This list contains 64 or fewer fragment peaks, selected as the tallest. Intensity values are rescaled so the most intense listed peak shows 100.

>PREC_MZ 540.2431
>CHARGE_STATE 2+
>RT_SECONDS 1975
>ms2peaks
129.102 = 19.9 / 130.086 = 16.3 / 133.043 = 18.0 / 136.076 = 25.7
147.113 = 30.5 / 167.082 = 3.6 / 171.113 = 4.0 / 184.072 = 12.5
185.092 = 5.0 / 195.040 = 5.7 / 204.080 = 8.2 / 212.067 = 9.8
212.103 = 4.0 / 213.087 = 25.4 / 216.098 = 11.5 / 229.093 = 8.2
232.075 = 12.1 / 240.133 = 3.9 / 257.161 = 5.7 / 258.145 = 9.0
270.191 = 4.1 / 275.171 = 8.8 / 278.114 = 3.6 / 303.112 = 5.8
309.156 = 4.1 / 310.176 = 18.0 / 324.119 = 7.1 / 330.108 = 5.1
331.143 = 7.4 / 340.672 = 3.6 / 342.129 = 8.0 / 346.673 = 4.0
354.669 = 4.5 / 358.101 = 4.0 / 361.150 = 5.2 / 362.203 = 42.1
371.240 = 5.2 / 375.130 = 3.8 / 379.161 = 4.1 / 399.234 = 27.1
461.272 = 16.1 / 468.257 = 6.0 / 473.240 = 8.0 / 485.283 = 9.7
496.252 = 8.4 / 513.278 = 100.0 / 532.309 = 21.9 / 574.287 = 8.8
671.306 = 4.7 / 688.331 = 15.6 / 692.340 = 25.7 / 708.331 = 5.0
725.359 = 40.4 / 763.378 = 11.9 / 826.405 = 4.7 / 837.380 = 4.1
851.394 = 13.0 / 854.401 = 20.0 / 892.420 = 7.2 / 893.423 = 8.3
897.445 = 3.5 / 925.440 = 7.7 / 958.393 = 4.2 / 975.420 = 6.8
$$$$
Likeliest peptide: NNYNTYYK
Chance of being right: 99%
Modifications: none
Calculated mass: 1078.4720 Da
Share of listed intensity explained: 25%
Measured neutral mass: 1078.472 Da
Order not fixed by the main ion series: none
Fragment ions: 147.11 -> y1; 310.18 -> y2; 473.24 -> y3; 574.29 -> y4; 688.33 -> y5; 851.39 -> y6; 229.09 -> b2; 129.10 -> y1-H2O; 130.09 -> y1-NH3; 671.31 -> y5-NH3; 212.07 -> b2-NH3; 375.13 -> b3-NH3; 361.15 -> YNT-H2O internal; 379.16 -> YNT internal; 136.08 -> imm(Y)

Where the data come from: Proteolysis: trypsin. Spectra were recorded on Orbitrap Exploris 480 using HCD fragmentation.